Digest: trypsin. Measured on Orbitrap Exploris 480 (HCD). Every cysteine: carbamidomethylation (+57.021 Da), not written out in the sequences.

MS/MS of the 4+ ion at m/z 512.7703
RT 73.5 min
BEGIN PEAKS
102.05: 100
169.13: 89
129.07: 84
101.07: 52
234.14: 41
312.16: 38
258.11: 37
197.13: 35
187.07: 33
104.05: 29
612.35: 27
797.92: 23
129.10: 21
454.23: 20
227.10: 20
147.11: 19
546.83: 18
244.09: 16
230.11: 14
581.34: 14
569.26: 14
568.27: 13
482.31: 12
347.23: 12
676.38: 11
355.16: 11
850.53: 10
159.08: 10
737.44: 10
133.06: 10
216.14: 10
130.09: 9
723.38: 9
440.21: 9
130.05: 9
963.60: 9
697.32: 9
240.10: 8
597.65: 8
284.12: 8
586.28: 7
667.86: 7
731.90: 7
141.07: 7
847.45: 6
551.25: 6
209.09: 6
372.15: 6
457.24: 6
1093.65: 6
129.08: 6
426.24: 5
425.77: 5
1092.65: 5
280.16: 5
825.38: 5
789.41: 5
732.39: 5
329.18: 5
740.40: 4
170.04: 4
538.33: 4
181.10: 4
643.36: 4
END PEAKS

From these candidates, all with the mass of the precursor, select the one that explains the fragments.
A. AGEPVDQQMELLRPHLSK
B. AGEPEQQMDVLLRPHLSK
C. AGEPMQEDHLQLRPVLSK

Best fit: A

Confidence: 0.99
Marked peaks: a2 (101.07), immonium E (102.05), immonium M (104.05), b2 (129.07), y1-H2O (129.10), y1-NH3 (130.09), y1 (147.11), internal-GE-CO (159.08), internal-PV-CO (169.13), internal-GE (187.07), internal-PV (197.13), internal-EP-H2O (209.09), y2-H2O (216.14), internal-EP (227.10), a3 (230.11), y2 (234.14), b3-H2O (240.10), internal-DQ (244.09), b3 (258.11), internal-GEP (284.12), internal-PVD (312.16), y3 (347.23), b4 (355.16), internal-DQQ (372.15), y7²⁺ (425.77), a5 (426.24), internal-PVDQ (440.21), b5 (454.23), y8²⁺ (482.31), y9²⁺ (546.83), b6-H2O (551.25), internal-PVDQQ (568.27), y5 (581.34), y15³⁺ (597.65), y10²⁺ (612.35), y11-NH3²⁺ (667.86), y11²⁺ (676.38), b7 (697.32), y12-NH3²⁺ (731.90), y6 (737.44), y12²⁺ (740.40), y13-NH3²⁺ (789.41), y13²⁺ (797.92), b8 (825.38), y14²⁺ (847.45), y7 (850.53), y8 (963.60), y9 (1092.65), y9 M+1 (1093.65)